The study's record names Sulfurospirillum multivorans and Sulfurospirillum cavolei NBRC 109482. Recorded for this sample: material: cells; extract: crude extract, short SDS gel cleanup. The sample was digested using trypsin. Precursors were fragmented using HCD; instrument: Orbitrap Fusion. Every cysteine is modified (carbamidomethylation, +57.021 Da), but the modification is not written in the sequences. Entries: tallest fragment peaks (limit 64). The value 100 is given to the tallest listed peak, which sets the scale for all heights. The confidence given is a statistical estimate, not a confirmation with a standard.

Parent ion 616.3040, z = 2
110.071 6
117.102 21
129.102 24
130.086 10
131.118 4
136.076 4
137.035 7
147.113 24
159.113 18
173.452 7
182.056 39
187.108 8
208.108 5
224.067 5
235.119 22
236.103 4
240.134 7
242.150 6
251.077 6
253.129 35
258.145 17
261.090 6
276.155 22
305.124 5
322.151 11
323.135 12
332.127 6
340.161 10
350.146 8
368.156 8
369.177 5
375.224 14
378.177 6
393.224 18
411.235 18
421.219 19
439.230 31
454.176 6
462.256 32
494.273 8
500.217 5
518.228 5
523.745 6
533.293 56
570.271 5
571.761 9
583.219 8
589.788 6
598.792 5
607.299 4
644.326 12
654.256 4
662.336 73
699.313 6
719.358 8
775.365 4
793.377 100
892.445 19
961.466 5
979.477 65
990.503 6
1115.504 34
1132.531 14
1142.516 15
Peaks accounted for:
  147.113 y1 +K
  276.155 y2 +E
  375.224 y3 +V
  462.256 y4 +S
  533.293 y5 +A
  662.336 y6 +E
  793.377 y7 +M
  892.445 y8 +V
  979.477 y9 +S
  1132.531 y10 +H(+15.99)
  253.129 b2 +VH(+15.99)
  340.161 b3 +S
  439.230 b4 +V
  570.271 b5 +M
  699.313 b6 +E
  129.102 y1-H2O
  130.086 y1-NH3
  258.145 y2-H2O
  644.326 y6-H2O
  775.365 y7-H2O
  961.466 y9-H2O
  1115.504 y10-NH3
  235.119 b2-H2O
  322.151 b3-H2O
  421.219 b4-H2O
  411.235 a4
  607.299 parent-H2O^2+
  159.113 int(SV-CO)
  187.108 int(SV)
  261.090 int(ME)
  332.127 int(MEA)
  110.071 H immonium
Possible identities:
1. VH(+15.99)SVMEASVEK, secure
Modified residues: oxidation on H2
Elemental formula: C51H86N14O19S
Calculated monoisotopic mass: 1230.5914 Da
Precursor mass error: +1.6 ppm
Cleavages seen: 10 of 10
Protein match: Pyruvate-ferredoxin/flavodoxin oxidoreductase (por, A0AA86AQI5)
Location: 898-908
Order not fixed by the main ion series: none